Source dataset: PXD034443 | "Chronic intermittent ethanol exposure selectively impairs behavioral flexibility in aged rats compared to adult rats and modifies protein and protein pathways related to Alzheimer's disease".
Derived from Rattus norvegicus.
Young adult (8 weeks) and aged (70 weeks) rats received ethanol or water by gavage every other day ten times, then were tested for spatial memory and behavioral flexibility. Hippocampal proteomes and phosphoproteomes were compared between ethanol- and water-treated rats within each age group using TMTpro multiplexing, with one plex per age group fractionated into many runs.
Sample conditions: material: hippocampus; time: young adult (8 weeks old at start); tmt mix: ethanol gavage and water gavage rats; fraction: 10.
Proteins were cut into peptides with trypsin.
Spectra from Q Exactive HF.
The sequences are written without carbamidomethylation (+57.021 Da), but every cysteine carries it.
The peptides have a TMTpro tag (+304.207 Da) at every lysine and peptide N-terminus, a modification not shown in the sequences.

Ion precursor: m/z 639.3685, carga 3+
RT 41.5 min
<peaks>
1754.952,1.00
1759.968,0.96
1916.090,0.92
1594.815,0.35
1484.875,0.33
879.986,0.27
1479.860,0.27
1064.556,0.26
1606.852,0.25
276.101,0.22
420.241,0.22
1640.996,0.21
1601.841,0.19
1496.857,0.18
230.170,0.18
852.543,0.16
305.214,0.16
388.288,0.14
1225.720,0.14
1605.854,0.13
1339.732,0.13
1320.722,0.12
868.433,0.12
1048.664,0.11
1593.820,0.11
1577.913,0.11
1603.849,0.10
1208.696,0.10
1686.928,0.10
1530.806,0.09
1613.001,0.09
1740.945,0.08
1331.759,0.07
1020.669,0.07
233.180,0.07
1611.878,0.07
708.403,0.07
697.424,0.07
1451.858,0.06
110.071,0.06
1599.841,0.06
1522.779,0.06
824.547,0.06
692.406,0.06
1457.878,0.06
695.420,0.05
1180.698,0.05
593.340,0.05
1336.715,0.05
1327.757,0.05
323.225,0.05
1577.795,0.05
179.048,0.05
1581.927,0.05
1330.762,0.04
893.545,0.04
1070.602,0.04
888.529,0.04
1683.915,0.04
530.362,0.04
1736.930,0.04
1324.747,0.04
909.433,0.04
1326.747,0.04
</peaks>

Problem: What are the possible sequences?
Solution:
  DKPVCKPC	firm

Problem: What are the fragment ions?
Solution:
179.048 y1
276.101 y2
708.403 y3
868.433 y4
1064.556 y6
1496.857 y7
420.241 b1
852.543 b2
1048.664 b4
1208.696 b5
1640.996 b6
824.547 a2
1020.669 a4
1180.698 a5
1613.001 a6
1916.090 p
692.406 internal-VCK
305.214 tag ion

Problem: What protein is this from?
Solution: Testin (Tes, Q2LAP6), residues 343 to 350; number of other genes with the same peptide: 2.

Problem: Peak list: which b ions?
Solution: b1, b2, b4, b5 and b6.

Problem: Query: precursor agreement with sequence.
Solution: The computed m/z is 639.3686; the error is therefore -0.2 ppm.

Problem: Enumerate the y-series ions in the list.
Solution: y1, y2, y3, y4, y6 and y7.